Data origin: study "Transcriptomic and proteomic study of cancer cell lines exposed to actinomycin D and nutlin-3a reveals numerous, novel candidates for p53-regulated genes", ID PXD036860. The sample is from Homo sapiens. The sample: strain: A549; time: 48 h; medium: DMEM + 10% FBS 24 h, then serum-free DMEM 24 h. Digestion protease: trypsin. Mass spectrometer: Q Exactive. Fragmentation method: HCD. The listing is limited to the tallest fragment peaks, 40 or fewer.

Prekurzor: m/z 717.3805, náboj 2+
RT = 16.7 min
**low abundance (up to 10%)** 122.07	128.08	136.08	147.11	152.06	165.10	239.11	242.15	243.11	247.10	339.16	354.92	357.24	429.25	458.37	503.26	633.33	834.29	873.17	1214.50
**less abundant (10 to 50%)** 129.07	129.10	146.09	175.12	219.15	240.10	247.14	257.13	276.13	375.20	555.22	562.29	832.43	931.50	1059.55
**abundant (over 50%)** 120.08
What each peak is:
175.12,y1 +R
562.29,y4 +SKD(+57.02)
633.33,y5 +A
832.43,y7 +AQ
931.50,y8 +V
1059.55,y9 +Q
247.14,b2 +VF
375.20,b3 +Q
503.26,b4 +Q
219.15,a2
257.13,int. QQ
276.13,int. FQ
120.08,imm F
Likeliest peptide: VFQQVAQASKD(+57.02)R
P(correct): 0.40
Alternatives: VFQQVAQASK(+57.02)DR (0.30)
Measured neutral mass: 1432.746 Da